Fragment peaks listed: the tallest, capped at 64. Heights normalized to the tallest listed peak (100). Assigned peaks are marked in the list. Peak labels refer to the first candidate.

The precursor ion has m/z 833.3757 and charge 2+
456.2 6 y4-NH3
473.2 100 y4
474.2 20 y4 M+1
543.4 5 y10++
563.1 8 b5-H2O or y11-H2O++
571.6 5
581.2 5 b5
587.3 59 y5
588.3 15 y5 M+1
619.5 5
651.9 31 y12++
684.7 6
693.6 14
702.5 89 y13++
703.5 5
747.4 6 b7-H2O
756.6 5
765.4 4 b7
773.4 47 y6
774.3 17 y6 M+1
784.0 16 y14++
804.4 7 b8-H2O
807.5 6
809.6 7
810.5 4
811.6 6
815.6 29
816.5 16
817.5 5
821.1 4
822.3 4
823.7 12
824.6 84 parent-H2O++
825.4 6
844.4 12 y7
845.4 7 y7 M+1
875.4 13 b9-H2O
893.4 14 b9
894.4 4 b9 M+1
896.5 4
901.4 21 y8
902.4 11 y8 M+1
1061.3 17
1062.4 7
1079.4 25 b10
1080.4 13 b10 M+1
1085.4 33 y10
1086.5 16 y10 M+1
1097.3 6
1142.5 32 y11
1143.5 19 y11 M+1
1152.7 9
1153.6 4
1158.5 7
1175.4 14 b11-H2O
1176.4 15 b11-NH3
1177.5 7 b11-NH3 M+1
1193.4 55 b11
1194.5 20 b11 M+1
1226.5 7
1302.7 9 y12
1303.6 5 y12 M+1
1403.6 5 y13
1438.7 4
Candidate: VYTC(cam)GPSGAWNPSNR (confident, 99%)
PTMs: carbamidomethylation on C4
Theoretical neutral mass: 1664.7365 Da
Cleavages seen: 10 of 14
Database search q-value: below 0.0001
Order taken from the database: P6-S7, P12-R15

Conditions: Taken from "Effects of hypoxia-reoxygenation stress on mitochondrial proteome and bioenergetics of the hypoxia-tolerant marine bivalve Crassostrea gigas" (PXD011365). Sampled organism(s): Magallana gigas. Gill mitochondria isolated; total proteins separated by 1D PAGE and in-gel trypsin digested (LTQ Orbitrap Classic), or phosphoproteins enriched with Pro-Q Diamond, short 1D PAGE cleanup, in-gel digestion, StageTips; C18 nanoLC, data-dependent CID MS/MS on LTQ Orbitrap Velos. Sample conditions: material: gill mitochondria; extract: phosphoprotein-enriched mitochondrial proteins. The protease used was trypsin. Fragment masses are of low resolution, good to about 0.5 m/z.